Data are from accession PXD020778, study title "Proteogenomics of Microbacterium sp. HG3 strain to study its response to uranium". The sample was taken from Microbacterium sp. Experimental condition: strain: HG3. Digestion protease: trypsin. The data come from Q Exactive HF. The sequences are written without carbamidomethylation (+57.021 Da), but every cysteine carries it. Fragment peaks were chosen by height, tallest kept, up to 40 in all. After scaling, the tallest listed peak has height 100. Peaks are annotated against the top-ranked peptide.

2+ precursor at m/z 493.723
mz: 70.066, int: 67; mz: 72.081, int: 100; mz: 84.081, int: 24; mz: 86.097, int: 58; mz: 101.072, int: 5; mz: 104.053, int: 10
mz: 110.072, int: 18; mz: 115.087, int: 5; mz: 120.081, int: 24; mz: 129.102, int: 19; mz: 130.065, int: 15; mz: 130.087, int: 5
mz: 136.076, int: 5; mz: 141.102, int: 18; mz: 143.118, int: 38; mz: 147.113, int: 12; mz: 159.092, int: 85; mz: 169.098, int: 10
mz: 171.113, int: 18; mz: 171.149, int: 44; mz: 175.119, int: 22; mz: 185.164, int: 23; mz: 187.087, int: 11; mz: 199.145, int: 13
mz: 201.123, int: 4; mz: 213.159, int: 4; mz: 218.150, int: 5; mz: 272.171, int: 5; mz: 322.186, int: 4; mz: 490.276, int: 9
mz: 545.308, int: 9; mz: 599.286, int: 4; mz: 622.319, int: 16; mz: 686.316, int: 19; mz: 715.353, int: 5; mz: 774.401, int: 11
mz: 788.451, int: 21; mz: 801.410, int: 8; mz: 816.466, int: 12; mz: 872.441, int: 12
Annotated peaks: 147.113 -> y1 +K; 218.150 -> y2 +A; 599.286 -> y5 +SFM[Oxidation]; 686.316 -> y6 +S; 129.102 -> y1-H2O; 130.087 -> y1-NH3; 201.123 -> y2-NH3; 622.319 -> y6-CH4SO; 84.081 -> Imm-K-NH3; 104.053 -> Imm-M; 120.081 -> Imm-F; 159.092 -> Imm-W
Candidate: GGWSSFM[Oxidation]AK
Reliability: 99%
Could also be: n/a
PTMs: oxidation on M7; Monoisotopic mass: 985.4328 Da; Intensity explained: 28%; Precursor neutral mass: 985.431 Da; Residues the ladder does not order: G1-W3, S5-M7